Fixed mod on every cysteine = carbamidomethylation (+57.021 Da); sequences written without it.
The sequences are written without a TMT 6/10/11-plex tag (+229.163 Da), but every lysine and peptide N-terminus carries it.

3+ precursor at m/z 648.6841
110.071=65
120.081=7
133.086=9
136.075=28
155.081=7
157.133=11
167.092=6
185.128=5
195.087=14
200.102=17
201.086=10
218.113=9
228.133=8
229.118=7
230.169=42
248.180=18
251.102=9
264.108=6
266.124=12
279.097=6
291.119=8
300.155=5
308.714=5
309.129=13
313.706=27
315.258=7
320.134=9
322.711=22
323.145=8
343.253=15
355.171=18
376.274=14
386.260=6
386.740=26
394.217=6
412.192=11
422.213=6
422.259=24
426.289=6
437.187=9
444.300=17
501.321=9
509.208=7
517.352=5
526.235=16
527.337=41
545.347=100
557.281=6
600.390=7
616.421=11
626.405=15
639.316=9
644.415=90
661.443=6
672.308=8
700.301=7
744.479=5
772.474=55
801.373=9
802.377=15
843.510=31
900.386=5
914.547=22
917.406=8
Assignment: ITTVQAAIDYINGHQA - 0.99
Matched intensity: 76%
Observed mass: 1943.030 Da
Order not fixed by the main ion series: Q15-A16
Ion assignments: [(218.113, "y2"), (355.171, "y3"), (412.192, "y4"), (526.235, "y5"), (639.316, "y6"), (802.377, "y7"), (917.406, "y8"), (343.253, "b1"), (444.300, "b2"), (545.347, "b3"), (644.415, "b4"), (772.474, "b5"), (843.510, "b6"), (914.547, "b7"), (200.102, "y2-H2O"), (201.086, "y2-NH3"), (509.208, "y5-NH3"), (900.386, "y8-NH3"), (426.289, "b2-H2O"), (527.337, "b3-H2O"), (626.405, "b4-H2O"), (315.258, "a1"), (517.352, "a3"), (616.421, "a4"), (744.479, "a5"), (157.133, "AI-CO internal"), (167.092, "GH-CO internal"), (185.128, "AI internal"), (195.087, "GH internal"), (228.133, "VQ internal"), (229.118, "ID internal"), (251.102, "DY-CO internal"), (266.124, "HQ internal"), (279.097, "DY internal"), (300.155, "AID internal"), (309.129, "NGH internal"), (323.145, "GHQ internal"), (422.213, "INGH internal"), (437.187, "NGHQ internal"), (110.071, "imm. H"), (136.075, "imm. Y"), (230.169, "intact tag")]

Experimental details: Proteins were subjected to digestion with trypsin.